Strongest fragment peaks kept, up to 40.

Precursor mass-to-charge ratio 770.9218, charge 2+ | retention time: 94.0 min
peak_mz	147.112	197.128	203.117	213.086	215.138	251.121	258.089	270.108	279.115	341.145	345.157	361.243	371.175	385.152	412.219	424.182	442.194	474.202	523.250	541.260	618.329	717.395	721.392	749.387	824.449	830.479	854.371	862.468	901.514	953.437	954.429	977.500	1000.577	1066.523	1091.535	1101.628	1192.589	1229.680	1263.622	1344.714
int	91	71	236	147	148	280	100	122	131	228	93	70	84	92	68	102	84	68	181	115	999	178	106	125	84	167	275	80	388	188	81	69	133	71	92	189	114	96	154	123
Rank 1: VPDGATVALVPC[Carbamidomethyl]LTK
Assignment confidence: 99%
Mods: carbamidomethylation on C12
Elemental formula: C68H117N17O21S
Monoisotopic mass: 1539.8331 Da
Error: -2.6 ppm
Intensity explained: 63%
Cleavages seen: 11 of 14
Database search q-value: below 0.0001
Protein's organism: Homo sapiens
Peaks accounted for: 147.11 = y1, 197.13 = b2, 213.09 = internal PD, 215.14 = internal LT, 258.09 = internal PC[Carbamidomethyl], 270.11 = internal PDG, 341.15 = internal PDGA, 361.24 = y3, 371.18 = internal PC[Carbamidomethyl]L, 442.19 = internal PDGAT, 523.25 = b6-H2O, 541.26 = b6, 618.33 = y5, 717.40 = y6, 721.39 = y14²⁺, 824.45 = b9, 830.48 = y7, 901.51 = y8, 1000.58 = y9, 1101.63 = y10, 1229.68 = y12, 1344.71 = y13

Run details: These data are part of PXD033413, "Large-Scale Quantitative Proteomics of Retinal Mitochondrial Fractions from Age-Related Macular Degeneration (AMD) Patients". Sample species: Homo sapiens. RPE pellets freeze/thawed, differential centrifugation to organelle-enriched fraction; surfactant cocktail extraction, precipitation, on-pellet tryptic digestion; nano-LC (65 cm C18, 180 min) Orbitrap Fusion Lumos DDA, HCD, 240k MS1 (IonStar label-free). Conditions of this sample: material: retinal pigment epithelium, organelle-enriched fraction; clinical group: no AMD (Minnesota Grading System stage 1). Proteins were cut into peptides with trypsin. The spectra were recorded on Orbitrap Fusion Lumos.